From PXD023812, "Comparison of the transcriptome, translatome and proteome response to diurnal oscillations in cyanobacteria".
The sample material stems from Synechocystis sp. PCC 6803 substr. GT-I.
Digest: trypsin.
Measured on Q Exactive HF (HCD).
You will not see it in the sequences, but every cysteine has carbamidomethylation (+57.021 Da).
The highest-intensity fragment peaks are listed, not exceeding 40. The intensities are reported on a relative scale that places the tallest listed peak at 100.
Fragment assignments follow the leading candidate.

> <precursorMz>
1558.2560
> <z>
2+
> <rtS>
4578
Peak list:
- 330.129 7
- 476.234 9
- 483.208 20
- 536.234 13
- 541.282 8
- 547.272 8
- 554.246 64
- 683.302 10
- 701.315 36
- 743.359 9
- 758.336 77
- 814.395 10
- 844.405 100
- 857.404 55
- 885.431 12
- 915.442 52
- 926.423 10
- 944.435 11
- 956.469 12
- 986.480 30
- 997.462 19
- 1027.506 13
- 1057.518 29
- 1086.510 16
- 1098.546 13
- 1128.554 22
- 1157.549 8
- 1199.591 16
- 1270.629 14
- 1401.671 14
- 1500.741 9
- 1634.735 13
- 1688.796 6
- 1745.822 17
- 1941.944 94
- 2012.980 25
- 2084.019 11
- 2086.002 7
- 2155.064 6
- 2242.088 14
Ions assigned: 476.234 -> y_4, 547.272 -> y_5, 844.405 -> y_8, 915.442 -> y_9, 986.480 -> y_10, 1057.518 -> y_11, 1128.554 -> y_12, 1199.591 -> y_13, 1270.629 -> y_14, 1401.671 -> y_15, 1500.741 -> y_16, 1688.796 -> y_18, 1745.822 -> y_19, 1941.944 -> y_21, 2012.980 -> y_22, 2084.019 -> y_23, 2155.064 -> y_24, 2242.088 -> y_25, 483.208 -> b_4-17, 554.246 -> b_5-17, 701.315 -> b_6-17, 758.336 -> b_7-17, 857.404 -> b_8-17, 944.435 -> b_9-17, 1086.510 -> b_11-17, 1157.549 -> b_12-17, 330.129 -> int EEA, 541.282 -> int PVGGMV
Proposed peptide: QIEEAFGVSAAAPVGGMVMAAAAAAPAEAAEEK
Certainty: almost certain
Competing matches: none found
Molecular formula: C134H215N35O46S2 | Theoretical neutral mass: 3114.5002 Da | Precursor error: -0.9 ppm | Intensity explained: 85% | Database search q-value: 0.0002 | Taxon: Synechocystis sp. | Measured neutral mass: 3114.497 Da